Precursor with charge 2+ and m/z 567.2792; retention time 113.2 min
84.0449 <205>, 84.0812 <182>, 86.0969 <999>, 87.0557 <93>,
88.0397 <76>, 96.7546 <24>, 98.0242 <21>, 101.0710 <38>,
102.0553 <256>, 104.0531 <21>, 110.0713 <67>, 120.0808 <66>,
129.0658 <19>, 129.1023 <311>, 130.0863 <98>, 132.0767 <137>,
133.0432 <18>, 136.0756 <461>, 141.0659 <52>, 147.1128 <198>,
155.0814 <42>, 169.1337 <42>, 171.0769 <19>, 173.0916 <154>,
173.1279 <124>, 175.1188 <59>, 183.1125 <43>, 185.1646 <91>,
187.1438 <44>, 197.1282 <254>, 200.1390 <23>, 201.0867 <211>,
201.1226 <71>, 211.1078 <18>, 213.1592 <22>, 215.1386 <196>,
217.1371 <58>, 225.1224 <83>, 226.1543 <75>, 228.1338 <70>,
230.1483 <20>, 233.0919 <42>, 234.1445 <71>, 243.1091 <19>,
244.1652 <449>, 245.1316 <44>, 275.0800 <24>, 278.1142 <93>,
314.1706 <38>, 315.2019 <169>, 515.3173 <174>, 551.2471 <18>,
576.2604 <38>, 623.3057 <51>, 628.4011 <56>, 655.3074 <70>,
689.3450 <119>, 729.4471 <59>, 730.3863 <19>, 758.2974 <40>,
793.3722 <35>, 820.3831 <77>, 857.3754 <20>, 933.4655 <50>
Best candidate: AELMLNDAEK
Confidence: 0.99
Modified residues: none
Formula: C47H80N12O18S
Bond coverage: 5 of 9
Precursor neutral mass: 1132.544 Da
Stretches of unproven order: A1-E2, N6-E9
Fragment annotation: imm E-H2O at 84.0449; imm K-NH3 at 84.0812; imm L/I at 86.0969; imm N at 87.0557; imm D at 88.0397; imm E at 102.0553; imm M at 104.0531; y1-H2O at 129.1023; y1-NH3 at 130.0863; y1 at 147.1128; a2 at 173.0916; b2 at 201.0867; b3 at 314.1706; y5 at 576.2604; b6-NH3 at 655.3074; y6 at 689.3450; y7 at 820.3831; y8 at 933.4655
Apparently also in the isolation window: ELENTKEETISIAPK (3+, m/z 567.97): y2 at 244.1652; y3 at 315.2019; y5 at 515.3173; y6 at 628.4011; y7 at 729.4471

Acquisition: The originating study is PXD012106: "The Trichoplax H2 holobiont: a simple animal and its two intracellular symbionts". The sample material stems from Trichoplax sp. H2. Recorded for this sample: material: whole animals. Enzymatic digestion was performed using trypsin. Instrument: Q Exactive (fragmentation by HCD).